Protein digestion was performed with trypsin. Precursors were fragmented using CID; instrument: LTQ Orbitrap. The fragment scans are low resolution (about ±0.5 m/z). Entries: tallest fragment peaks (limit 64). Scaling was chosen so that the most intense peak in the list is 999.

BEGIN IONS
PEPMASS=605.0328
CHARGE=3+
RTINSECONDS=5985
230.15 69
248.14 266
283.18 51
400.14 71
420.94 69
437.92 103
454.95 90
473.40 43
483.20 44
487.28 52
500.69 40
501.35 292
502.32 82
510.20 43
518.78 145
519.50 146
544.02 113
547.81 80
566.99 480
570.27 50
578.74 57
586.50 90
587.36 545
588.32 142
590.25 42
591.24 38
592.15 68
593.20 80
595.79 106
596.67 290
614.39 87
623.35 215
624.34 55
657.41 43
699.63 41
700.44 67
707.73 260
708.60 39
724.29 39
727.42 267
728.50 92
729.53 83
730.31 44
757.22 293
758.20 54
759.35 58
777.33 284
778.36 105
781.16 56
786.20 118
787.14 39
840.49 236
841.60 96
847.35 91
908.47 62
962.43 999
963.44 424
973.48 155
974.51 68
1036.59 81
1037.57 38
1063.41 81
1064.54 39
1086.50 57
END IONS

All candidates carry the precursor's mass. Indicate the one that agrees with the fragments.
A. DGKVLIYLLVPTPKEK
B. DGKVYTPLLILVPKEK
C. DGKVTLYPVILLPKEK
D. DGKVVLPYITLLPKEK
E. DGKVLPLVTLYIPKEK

Answer: C
The b and y ions that match come to 5 for A, 5 for B, 17 for C, 9 for D and 8 for E.

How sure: confident, 99%
Identified fragments:
501.35 → y4
614.39 → y5
727.42 → y6
840.49 → y7
1036.59 → y9
518.78 → y9++
707.73 → y12++
757.22 → y13++
547.81 → y14+++
566.99 → y15+++
400.14 → b4
777.33 → b7
437.92 → b8++
973.48 → b9
487.28 → b9++
1086.50 → b10
544.02 → b10++
283.18 → b3-H2O
759.35 → b7-H2O
502.32 → y4 isotope
728.50 → y6 isotope
778.36 → b7 isotope
841.60 → y7 isotope
974.51 → b9 isotope
1037.57 → y9 isotope